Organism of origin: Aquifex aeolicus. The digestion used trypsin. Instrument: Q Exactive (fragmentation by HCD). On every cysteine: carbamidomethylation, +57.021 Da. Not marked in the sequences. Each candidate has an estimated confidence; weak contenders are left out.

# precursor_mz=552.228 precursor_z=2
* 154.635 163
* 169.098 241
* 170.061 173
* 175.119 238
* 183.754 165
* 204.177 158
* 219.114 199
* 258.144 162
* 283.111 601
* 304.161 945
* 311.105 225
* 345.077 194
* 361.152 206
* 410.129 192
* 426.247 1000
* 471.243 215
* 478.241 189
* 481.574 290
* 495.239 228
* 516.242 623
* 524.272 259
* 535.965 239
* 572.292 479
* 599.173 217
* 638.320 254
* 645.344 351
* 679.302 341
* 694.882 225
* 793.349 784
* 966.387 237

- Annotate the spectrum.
  175.119 -> y1 +R | 304.161 -> y2 +E | 516.242 -> y4 +PD | 679.302 -> y5 +Y | 793.349 -> y6 +N | 311.105 -> b2 +M(+15.99)Y | 361.152 -> b3-CH4SO | 283.111 -> a2

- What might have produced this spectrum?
  M(+15.99)YNYPDER
P(correct): 99%

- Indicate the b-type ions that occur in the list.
  b2.

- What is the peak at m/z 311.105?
  The signal at m/z 311.105 is annotated b2: the first 2 residues (MY), charge 1+.

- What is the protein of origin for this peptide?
  Tryptophan synthase beta chain 1 (trpB1, O66923), residues 1 to 8.